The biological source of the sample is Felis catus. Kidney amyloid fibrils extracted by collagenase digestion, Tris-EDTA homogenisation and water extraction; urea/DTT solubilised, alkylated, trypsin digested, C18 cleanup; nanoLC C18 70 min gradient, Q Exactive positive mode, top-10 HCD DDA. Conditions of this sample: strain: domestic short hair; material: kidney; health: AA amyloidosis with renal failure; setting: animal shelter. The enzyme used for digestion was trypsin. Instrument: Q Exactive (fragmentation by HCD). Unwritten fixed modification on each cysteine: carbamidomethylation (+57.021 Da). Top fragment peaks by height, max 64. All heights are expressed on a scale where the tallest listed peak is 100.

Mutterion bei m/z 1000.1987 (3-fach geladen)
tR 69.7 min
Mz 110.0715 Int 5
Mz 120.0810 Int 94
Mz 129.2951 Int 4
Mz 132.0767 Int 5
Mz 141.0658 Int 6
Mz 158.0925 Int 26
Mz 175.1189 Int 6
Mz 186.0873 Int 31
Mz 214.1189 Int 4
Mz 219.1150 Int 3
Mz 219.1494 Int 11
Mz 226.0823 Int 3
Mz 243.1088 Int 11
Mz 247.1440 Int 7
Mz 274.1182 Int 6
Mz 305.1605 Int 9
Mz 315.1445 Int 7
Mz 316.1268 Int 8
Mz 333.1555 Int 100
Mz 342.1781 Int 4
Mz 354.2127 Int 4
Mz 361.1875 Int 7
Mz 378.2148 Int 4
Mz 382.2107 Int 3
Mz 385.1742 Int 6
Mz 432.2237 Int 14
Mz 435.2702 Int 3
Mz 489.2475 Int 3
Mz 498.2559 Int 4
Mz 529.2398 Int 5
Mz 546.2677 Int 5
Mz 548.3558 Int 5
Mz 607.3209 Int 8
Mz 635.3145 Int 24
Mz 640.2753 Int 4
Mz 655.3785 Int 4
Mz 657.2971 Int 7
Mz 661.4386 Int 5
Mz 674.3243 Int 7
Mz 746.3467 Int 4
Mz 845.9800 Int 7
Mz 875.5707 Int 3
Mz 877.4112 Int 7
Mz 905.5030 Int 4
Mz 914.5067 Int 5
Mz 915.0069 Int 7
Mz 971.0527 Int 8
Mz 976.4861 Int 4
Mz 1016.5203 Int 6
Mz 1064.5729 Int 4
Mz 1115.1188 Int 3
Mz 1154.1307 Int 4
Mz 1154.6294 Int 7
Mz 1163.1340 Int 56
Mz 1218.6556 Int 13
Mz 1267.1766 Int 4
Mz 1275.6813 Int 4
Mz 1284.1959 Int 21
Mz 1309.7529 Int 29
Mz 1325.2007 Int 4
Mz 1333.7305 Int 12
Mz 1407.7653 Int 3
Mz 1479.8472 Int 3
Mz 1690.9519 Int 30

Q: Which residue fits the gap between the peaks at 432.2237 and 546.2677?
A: Delta = 114.0440; match: asparagine (N) (residue mass 114.0429).

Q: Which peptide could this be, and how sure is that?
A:
1) NAFVNQPTADLHPNGLPSSYTIILLFR: 0.99

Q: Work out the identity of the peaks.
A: y1 at 175.12, y3 at 435.27, y4 at 548.36, y5 at 661.44, y7 at 875.57, y11 at 1309.75, y11^2+ at 655.38, y13 at 1479.85, y15 at 1690.95, y15^2+ at 845.98, y16^2+ at 914.51, y17^2+ at 971.05, y21^2+ at 1163.13, b2 at 186.09, b3 at 333.16, b4 at 432.22, b5 at 546.27, b6 at 674.32, y16-H2O^2+ at 905.50, y21-H2O^2+ at 1154.13, y21-NH3^2+ at 1154.63, y22-NH3^2+ at 1218.66, y23-NH3^2+ at 1275.68, y24-NH3^2+ at 1325.20, b3-H2O at 315.14, b3-NH3 at 316.13, b5-NH3 at 529.24, b6-NH3 at 657.30, a2 at 158.09, a3 at 305.16, internal VN at 214.12, internal FV-CO at 219.15, internal NQ at 243.11, internal FV at 247.14, internal VNQ at 342.18, internal FVN at 361.19, internal PNGL at 382.21, internal PTAD at 385.17, internal FVNQ at 489.25, internal PTADL at 498.26, internal PTADLH at 635.31, H immonium at 110.07, F immonium at 120.08, y16^2+ isotope at 915.01

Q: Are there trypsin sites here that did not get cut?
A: There are none.

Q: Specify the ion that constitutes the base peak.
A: For m/z 333.1555, the assignment is b3: the first 3 residues (NAF), charge 1+.

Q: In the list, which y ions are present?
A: y1, y3, y4, y5, y7, y11, y13, y15, y16, y17 and y21.